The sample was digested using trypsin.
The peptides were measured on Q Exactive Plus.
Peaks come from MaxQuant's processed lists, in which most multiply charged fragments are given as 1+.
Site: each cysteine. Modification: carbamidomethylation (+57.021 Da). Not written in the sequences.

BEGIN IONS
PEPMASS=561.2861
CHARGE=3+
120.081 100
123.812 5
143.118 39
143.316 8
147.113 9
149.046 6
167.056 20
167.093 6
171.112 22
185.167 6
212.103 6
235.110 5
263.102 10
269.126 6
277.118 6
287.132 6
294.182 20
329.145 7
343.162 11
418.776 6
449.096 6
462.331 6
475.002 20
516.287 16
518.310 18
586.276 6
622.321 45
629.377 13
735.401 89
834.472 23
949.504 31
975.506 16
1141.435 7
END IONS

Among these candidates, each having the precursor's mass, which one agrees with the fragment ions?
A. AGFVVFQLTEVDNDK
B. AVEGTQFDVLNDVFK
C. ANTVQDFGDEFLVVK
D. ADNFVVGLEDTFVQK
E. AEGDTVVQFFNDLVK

Candidate B.

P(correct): 99%
What each peak is: 147.113: y_1; 294.182: y_2; 622.321: y_5; 735.401: y_6; 834.472: y_7; 949.504: y_8; 171.112: b_2; 586.276: b_6; 143.118: a_2; 235.110: internal FD-CO; 263.102: internal FD; 269.126: internal GTQ-H2O; 287.132: internal GTQ; 329.145: internal NDV; 343.162: internal LND; 120.081: Imm-F